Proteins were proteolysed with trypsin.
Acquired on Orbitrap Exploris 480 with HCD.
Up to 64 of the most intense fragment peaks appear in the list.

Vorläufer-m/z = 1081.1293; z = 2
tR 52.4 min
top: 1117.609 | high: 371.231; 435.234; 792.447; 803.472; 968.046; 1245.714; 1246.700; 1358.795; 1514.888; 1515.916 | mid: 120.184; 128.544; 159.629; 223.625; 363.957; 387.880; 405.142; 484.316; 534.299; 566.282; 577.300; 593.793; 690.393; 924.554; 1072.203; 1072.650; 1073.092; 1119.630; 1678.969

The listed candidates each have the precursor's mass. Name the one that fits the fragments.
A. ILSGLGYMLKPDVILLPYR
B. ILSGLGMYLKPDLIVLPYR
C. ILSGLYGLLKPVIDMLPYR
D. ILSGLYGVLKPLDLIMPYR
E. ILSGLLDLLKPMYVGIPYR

Result: D, ILSGLYGVLKPLDLIMPYR.

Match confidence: 99%
Assigned peaks:
y9	1117.609
y11	1358.795
y10	1245.714
y6	792.447
y17^2+	968.046
b8	803.472
y3	435.234
b4	371.231
y13	1514.888
y4	566.282
b5	484.316